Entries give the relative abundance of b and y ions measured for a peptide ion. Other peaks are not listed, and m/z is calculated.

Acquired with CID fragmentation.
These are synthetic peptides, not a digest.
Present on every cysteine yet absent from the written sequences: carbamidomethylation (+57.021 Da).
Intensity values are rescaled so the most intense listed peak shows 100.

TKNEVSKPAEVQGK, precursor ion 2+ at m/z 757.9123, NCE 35
```text
* 1368.712;1 b13
* 1311.690;12 b12
* 1285.675;15 y12
* 1183.632;18 b11
* 1171.632;12 y11
* 1084.563;20 b10
* 1042.589;23 y10
* 955.521;5 b9
* 943.521;75 y9
* 884.484;2 b8
* 856.489;19 y8
* 787.431;35 b7
* 728.394;100 y7
* 707.388;3 y13^2
* 659.336;10 b6
* 656.349;8 b12^2
* 643.341;47 y12^2
* 631.341;4 y6
* 586.320;1 y11^2
* 572.304;24 b5
* 560.304;5 y5
* 521.798;2 y10^2
* 473.235;7 b4
* 472.264;1 y9^2
* 431.261;16 y4
* 394.219;1 b7^2
* 344.193;6 b3
* 332.193;5 y3
* 230.150;4 b2
```

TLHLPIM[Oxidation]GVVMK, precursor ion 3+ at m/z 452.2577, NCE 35
```text
* 1077.613;1 b10
* 978.544;1 b9
* 890.484;2 y8
* 879.476;3 b8
* 822.454;2 b7
* 793.431;1 y7
* 680.347;69 y6
* 675.419;25 b6
* 627.359;5 y11^2
* 604.830;4 b11^2
* 570.817;21 y10^2
* 562.335;20 b5
* 539.310;13 b10^2
* 533.312;100 y5
* 502.288;6 y9^2
* 489.776;9 b9^2
* 476.290;16 y4
* 465.282;9 b4
* 445.746;18 y8^2
* 440.241;13 b8^2
* 411.731;28 b7^2
* 397.219;1 y7^2
* 377.222;19 y3
* 352.198;6 b3
* 340.677;31 y6^2
* 338.213;17 b6^2
* 281.671;13 b5^2
* 278.153;9 y2
* 267.159;2 y5^2
* 238.649;1 y4^2
* 233.145;3 b4^2
* 215.139;11 b2
* 189.114;1 y3^2
* 147.113;4 y1
```

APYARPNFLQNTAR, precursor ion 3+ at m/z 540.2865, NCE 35
```text
* 1060.553;1 y9
* 1030.547;1 b9
* 963.501;1 y8
* 917.463;3 b8
* 849.458;1 y7
* 774.408;11 y13^2
* 770.394;1 b7
* 725.881;100 y12^2
* 702.389;4 y6
* 687.352;1 b12^2
* 644.349;23 y11^2
* 636.828;2 b11^2
* 608.831;6 y10^2
* 589.305;23 y5
* 579.806;5 b10^2
* 559.299;2 b5
* 530.780;6 y9^2
* 515.777;15 b9^2
* 482.254;1 y8^2
* 461.247;10 y4
* 459.235;5 b8^2
* 425.233;1 y7^2
* 403.198;1 b4
* 385.701;1 b7^2
* 351.698;1 y6^2
* 347.204;2 y3
* 332.160;3 b3
* 295.156;1 y5^2
* 280.153;1 b5^2
* 246.156;1 y2
* 175.119;1 y1
* 169.097;3 b2
```

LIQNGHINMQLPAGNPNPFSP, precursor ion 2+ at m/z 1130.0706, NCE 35
```text
* 1904.907;1 y18
* 1812.917;21 b17
* 1790.864;1 y17
* 1733.843;1 y16
* 1698.874;1 b16
* 1601.822;38 b15
* 1596.784;1 y15
* 1487.779;7 b14
* 1483.700;3 y14
* 1430.757;14 b13
* 1369.657;3 y13
* 1359.720;2 b12
* 1262.667;100 b11
* 1238.616;4 y12
* 1149.583;17 b10
* 1110.558;14 y11
* 1072.539;57 b20^2
* 1029.023;21 b19^2
* 1021.525;8 b9
* 1016.987;3 y19^2
* 997.474;78 y10
* 955.489;2 b18^2
* 952.957;1 y18^2
* 906.962;5 b17^2
* 900.421;2 y9
* 890.484;5 b8
* 867.425;1 y16^2
* 849.941;1 b16^2
* 829.384;6 y8
* 801.414;1 b15^2
* 776.441;4 b7
* 772.362;3 y7
* 744.393;1 b14^2
* 715.882;1 b13^2
* 680.364;1 b12^2
* 663.357;1 b6
* 658.320;12 y6
* 631.837;1 b11^2
* 575.295;1 b10^2
* 561.267;1 y5
* 526.298;2 b5
* 447.224;5 y4
* 355.234;2 b3
```

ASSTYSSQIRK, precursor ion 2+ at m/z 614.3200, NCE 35
```text
* 1156.596;1 y10
* 1081.527;12 b10
* 1069.564;11 y9
* 982.532;17 y8
* 925.426;3 b9
* 881.484;55 y7
* 812.342;3 b8
* 718.421;94 y6
* 684.284;2 b7
* 631.389;38 y5
* 597.251;5 b6
* 578.801;41 y10^2
* 544.357;13 y4
* 541.267;3 b10^2
* 535.285;100 y9^2
* 510.219;4 b5
* 491.769;48 y8^2
* 441.246;16 y7^2
* 416.298;14 y3
* 359.714;1 y6^2
* 347.156;3 b4
* 316.198;1 y5^2
* 303.214;15 y2
* 246.108;1 b3
```

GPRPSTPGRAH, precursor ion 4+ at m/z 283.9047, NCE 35
```text
* 596.315;1 b6
* 537.289;1 y5
* 495.267;1 b5
* 453.749;1 b9^2
* 440.236;1 y4
* 411.714;3 y8^2
* 408.235;1 b4
* 383.215;1 y3
* 363.188;2 y7^2
* 359.197;10 y10^3
* 347.188;2 b7^2
* 326.846;25 y9^3
* 319.672;4 y6^2
* 311.183;5 b3
* 298.661;7 b6^2
* 274.812;100 y8^3
* 269.148;65 y5^2
* 248.137;3 b5^2
* 227.114;1 y2
* 220.622;1 y4^2
* 213.450;1 y6^3
* 204.621;1 b4^2
* 192.111;1 y3^2
* 179.768;3 y5^3
* 156.095;3 b3^2
* 156.077;3 y1
* 155.081;1 b2
```

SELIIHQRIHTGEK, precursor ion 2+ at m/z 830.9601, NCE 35
```text
* 1514.807;9 b13
* 1444.838;2 y12
* 1385.765;2 b12
* 1331.754;3 y11
* 1328.743;4 b11
* 1227.696;58 b10
* 1218.670;34 y10
* 1105.586;78 y9
* 1090.637;53 b9
* 977.553;47 b8
* 968.527;61 y8
* 840.469;22 y7
* 787.444;23 y13^2
* 757.907;87 b13^2
* 722.923;64 y12^2
* 693.393;100 b6
* 693.386;100 b12^2
* 684.367;62 y6
* 666.381;32 y11^2
* 614.352;24 b10^2
* 609.839;30 y10^2
* 571.283;29 y5
* 556.334;23 b5
* 553.297;35 y9^2
* 489.280;17 b8^2
* 443.250;36 b4
* 434.225;41 y4
* 411.229;2 b7^2
* 333.177;16 y3
* 330.166;46 b3
```